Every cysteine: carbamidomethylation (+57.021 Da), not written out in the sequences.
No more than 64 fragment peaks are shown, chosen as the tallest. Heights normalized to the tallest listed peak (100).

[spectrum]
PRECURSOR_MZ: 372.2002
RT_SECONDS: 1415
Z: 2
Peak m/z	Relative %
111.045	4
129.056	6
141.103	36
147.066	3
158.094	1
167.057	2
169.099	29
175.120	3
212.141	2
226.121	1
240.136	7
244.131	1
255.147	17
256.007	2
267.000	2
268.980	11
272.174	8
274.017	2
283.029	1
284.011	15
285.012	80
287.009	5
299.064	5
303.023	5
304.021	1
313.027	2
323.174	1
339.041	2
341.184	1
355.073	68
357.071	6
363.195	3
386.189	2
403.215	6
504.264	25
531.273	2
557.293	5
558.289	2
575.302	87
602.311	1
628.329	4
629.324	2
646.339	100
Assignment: PAATMPR [99%]
Theoretical neutral mass: 742.3796 Da
Precursor mass error: +8.4 ppm
Explained intensity: 60%
Bond coverage: 6 of 6
Neutral mass: 742.386 Da
Residues the ladder does not order: none
Explained peaks: {"a2": 141.103, "y1-NH3": 158.094, "b2": 169.099, "y1": 175.120, "a3": 212.141, "internal AAT-H2O": 226.121, "b3": 240.136, "internal AAT": 244.131, "y2-NH3": 255.147, "y2": 272.174, "b4-H2O": 323.174, "b4": 341.184, "precursor-H2O++": 363.195, "y3-NH3": 386.189, "y3": 403.215, "y4": 504.264, "y5-H2O": 557.293, "y5": 575.302, "y6-H2O": 628.329, "y6": 646.339}

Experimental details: The sample analysed here came from Homo sapiens. Method used for fragmentation: HCD.